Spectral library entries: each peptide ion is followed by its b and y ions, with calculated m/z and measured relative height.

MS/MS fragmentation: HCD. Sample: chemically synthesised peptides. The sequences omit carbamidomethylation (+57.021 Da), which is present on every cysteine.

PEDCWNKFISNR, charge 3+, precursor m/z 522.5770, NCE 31
175.119 9 y1
227.103 16 b2
289.162 4 y2
318.677 2 y5^2
342.130 16 b3
376.194 51 y3
382.724 6 y6^2
439.746 2 y7^2
489.278 86 y4
502.160 15 b4
532.785 5 y8^2
539.227 8 b8^2
595.769 2 b9^2
612.801 20 y9^2
636.346 100 y5
670.314 37 y10^2
688.240 11 b5
734.836 49 y11^2
764.441 18 y6
802.282 8 b6
878.484 13 y7
930.377 5 b7
1064.564 4 y8

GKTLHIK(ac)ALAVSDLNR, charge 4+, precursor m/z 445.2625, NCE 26
175.119 6 y1
186.124 3 b2
201.627 2 y3^2
259.140 2 y4^2
289.162 19 y2
302.656 10 y5^2
352.190 2 y6^2
402.246 46 y3
410.756 6 b7^2
421.259 2 b12^3
446.274 39 b8^2
502.816 53 b9^2
517.273 43 y4
537.314 3 b5
538.335 95 b10^2
587.869 12 b11^2
604.305 100 y5
650.398 2 b6
688.898 1 b13^2
703.373 5 y6
774.410 1 y7
820.504 5 b7
891.541 11 b8
1004.625 5 b9
1075.662 7 b10

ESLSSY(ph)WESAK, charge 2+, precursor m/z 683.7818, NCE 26
147.113 21 y1
217.082 19 b2
218.150 7 y2
305.182 16 y3
330.166 5 b3
417.198 5 b4
434.225 13 y4
475.686 11 y7^2
519.202 57 y8^2
575.744 34 y9^2
619.260 2 y10^2
620.304 23 y5
863.333 37 y6
950.366 80 y7
1037.398 100 y8
1150.482 14 y9
1237.514 3 y10

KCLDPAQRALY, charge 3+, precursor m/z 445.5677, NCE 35
182.081 64 y1
259.126 4 b4^2
289.133 7 b2
295.165 5 y2
307.652 6 b5^2
402.217 13 b3
409.730 4 y7^2
485.250 15 b8^2
517.244 100 b4
520.769 22 b9^2
522.303 17 y4
577.311 12 b10^2
614.297 10 b5
650.362 76 y5
685.334 4 b6
721.399 15 y6
818.452 4 y7

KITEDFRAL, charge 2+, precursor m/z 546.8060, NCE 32
242.186 8 b2
343.234 1 b3
359.240 1 y3
445.740 2 b7^2
481.259 1 b8^2
506.309 40 y4
587.304 4 b5
621.336 9 y5
750.378 12 y6
851.426 100 y7
964.510 35 y8